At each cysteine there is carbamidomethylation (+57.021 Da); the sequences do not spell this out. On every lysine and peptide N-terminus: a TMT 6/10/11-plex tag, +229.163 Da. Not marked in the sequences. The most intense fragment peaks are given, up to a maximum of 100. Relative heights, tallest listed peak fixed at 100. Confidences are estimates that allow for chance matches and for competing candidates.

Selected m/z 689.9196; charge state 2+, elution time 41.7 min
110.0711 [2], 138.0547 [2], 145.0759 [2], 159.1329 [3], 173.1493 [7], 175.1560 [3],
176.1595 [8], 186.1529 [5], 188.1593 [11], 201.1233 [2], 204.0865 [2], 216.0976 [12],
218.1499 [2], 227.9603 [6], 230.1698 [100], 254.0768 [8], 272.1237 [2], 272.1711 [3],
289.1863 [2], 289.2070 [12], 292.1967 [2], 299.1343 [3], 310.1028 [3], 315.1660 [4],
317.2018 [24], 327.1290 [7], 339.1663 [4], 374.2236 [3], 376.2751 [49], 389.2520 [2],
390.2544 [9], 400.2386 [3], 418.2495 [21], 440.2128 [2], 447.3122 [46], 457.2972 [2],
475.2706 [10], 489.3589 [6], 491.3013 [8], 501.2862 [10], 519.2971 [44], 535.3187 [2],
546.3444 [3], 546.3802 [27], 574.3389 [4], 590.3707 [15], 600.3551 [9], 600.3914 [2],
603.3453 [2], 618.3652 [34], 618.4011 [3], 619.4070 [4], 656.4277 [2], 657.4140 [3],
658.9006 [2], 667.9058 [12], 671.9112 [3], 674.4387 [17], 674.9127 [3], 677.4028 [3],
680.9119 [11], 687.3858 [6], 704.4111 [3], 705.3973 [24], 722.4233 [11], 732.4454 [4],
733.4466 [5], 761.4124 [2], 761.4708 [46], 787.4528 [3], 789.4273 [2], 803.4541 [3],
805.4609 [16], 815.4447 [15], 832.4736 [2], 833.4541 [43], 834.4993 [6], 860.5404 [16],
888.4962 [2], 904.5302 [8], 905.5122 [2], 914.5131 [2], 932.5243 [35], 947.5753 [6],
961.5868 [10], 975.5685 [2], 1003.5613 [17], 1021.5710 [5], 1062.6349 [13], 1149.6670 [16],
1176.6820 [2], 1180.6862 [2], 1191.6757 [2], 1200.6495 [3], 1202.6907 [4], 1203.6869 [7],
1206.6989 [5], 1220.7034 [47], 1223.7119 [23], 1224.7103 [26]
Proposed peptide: STTVSQVAK
Match probability: 99%
Other candidates: -
Modifications: only the fixed ones; Formula: C54[13C]8H109N13[15N]2O19; Theoretical neutral mass: 1377.8233 Da; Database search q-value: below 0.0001; Protein: Anillin (scra, Q9V4P1); Order taken from the database: none
Fragment ions: internal-TV = 201.1233, internal-SQ = 216.0976, tag ion = 230.1698, a1 = 289.2070, internal-VSQ = 315.1660, b1 = 317.2018, y1 = 376.2751, a2 = 390.2544, b2-H2O = 400.2386, b2 = 418.2495, y2 = 447.3122, a3 = 491.3013, b3-H2O = 501.2862, b3 = 519.2971, y3 = 546.3802, a4 = 590.3707, b4-H2O = 600.3551, b4 = 618.3652, y4-H2O = 656.4277, y4-NH3 = 657.4140, y4 = 674.4387, a5 = 677.4028, parent-H2O²⁺ = 680.9119, b5-H2O = 687.3858, b5 = 705.3973, y5 = 761.4708, a6 = 805.4609, b6-H2O = 815.4447, b6 = 833.4541, y6 = 860.5404, a7 = 904.5302, b7-H2O = 914.5131, b7 = 932.5243, y7 = 961.5868, a8 = 975.5685, b8 = 1003.5613, y8 = 1062.6349

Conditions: The sample is from Drosophila melanogaster. Proteins were cut into peptides with trypsin. Precursors were fragmented using HCD; instrument: Orbitrap Fusion.